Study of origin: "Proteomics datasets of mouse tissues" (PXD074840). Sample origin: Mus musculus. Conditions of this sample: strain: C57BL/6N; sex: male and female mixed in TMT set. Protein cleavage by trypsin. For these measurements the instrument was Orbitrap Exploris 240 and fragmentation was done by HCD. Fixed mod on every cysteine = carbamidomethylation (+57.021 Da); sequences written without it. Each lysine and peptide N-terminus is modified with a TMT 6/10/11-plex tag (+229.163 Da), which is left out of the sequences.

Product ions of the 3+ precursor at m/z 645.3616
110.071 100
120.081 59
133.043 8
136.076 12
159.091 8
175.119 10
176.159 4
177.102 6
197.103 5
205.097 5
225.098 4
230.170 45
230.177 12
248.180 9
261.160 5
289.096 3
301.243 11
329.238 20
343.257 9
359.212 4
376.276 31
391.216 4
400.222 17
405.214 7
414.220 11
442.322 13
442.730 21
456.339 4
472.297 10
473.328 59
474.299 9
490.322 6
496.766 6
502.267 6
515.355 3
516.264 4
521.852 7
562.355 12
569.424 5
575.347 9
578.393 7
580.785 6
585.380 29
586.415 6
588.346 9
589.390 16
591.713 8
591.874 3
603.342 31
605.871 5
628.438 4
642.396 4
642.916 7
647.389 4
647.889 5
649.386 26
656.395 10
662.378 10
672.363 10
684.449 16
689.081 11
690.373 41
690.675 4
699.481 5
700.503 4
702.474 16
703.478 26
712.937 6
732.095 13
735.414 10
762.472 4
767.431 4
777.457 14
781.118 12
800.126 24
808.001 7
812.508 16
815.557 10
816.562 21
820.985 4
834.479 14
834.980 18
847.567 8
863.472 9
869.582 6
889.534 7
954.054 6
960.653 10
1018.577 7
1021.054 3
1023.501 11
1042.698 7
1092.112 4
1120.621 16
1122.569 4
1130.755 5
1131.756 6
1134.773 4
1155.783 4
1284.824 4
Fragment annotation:
120.081,imm F
133.043,imm C(cam)
175.119,y1
230.170,intact tag
359.212,b1
472.297,b2
585.380,b3
588.346,y5
684.449,b4
735.414,y6
812.508,b5
863.472,y7
1023.501,y8
1122.569,y9
Candidates:
- ELLVQVCQFSNVLR	99%
PTMs: only the fixed ones
Theoretical neutral mass: 1933.0658 Da
Intensity explained: 20%
Cleavages seen: 10 of 13
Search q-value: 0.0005
Apparently also in the isolation window: VLFLIPK/2 at m/z 644.44, with y1 376.276, b2 442.322, y2 473.328, y3 586.415, b3 589.390, b4 702.474, b5 815.557